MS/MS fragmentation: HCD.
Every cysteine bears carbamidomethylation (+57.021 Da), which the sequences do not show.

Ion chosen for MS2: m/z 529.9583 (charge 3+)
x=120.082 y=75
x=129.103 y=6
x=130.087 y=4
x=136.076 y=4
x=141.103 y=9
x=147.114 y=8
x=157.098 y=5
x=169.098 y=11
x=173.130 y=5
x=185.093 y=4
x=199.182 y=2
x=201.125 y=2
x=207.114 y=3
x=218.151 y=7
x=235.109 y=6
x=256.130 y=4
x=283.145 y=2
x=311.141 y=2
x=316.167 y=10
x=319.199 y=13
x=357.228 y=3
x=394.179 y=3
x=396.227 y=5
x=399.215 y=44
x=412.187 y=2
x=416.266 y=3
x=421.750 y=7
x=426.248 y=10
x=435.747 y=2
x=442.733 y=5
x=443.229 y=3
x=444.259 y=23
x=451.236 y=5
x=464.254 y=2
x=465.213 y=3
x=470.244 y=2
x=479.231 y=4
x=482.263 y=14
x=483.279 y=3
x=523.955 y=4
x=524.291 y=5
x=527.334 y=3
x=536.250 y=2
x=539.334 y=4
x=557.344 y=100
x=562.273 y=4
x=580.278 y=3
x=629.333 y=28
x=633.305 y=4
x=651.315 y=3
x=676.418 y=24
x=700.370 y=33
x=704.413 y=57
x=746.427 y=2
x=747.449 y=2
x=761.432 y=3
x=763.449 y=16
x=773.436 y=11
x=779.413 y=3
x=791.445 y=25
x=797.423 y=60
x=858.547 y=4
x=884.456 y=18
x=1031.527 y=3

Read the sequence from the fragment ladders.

Precursor record: m/z 529.9583 | charge 3+ | neutral mass 1586.853 Da.

y series, C-terminal residue first, counted from water plus a proton (19.018):
y1 147.114: +128.096 = K
y2 218.151: +71.037 = A
y3 319.199: +101.048 = T
y4 482.263: +163.064 = Y
y5 629.333: +147.070 = F
y6 700.370: +71.037 = A
y7 797.423: +97.053 = P
y8 884.456: +87.033 = S
y9 1031.527: +147.071 = F
Intact peptide (MH+) less the final y ion: 556.33 = unidentified residues

Stepping through the b ions from the N-terminus, beginning from a proton (1.007):
b? 357.228: +356.221 = unidentified residues
b? 444.259: +87.031 = S
b? 557.344: +113.085 = L/I
b? 704.413: +147.069 = F
b? 791.445: +87.032 = S

Result: [356.221]SLFSPAFYTAK, incomplete where a mass is shown. I and L are not distinguished.

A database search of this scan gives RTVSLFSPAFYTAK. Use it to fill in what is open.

356.221: RTV, 356.217 by calculation
Total: 1586.846 Da calculated, 1586.853 Da from the precursor.

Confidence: 0.99
Marked peaks:
immonium F	120.082
y(1)-H2O	129.103
y(1)-NH3	130.087
immonium Y	136.076
internal PA-CO	141.103
y(1)	147.114
internal SP-CO	157.098
internal PA	169.098
internal SP	185.093
y(2)-NH3	201.125
internal FS-CO	207.114
y(2)	218.151
internal FS	235.109
internal SPA	256.130
internal FY-CO	283.145
internal FY	311.141
internal PAF	316.167
y(3)	319.199
b(3)	357.228
internal FYT-H2O	394.179
b(7) 2+	396.227
y(7) 2+	399.215
internal FYT	412.187
a(4)	416.266
b(4)-H2O	426.248
b(8)-H2O 2+	435.747
y(8) 2+	442.733
b(4)	444.259
y(4)-H2O	464.254
internal PAFY	479.231
y(4)	482.263
prec-H2O 3+	523.955
prec-H2O 3+ iso1	524.291
b(5)-H2O	539.334
b(5)	557.344
internal PAFYT	580.278
y(5)	629.333
internal PAFYTA	651.315
a(6)	676.418
y(6)	700.370
b(6)	704.413
a(7)	763.449
b(7)-H2O	773.436
y(7)-H2O	779.413
b(7)	791.445
y(7)	797.423
y(8)	884.456
y(9)	1031.527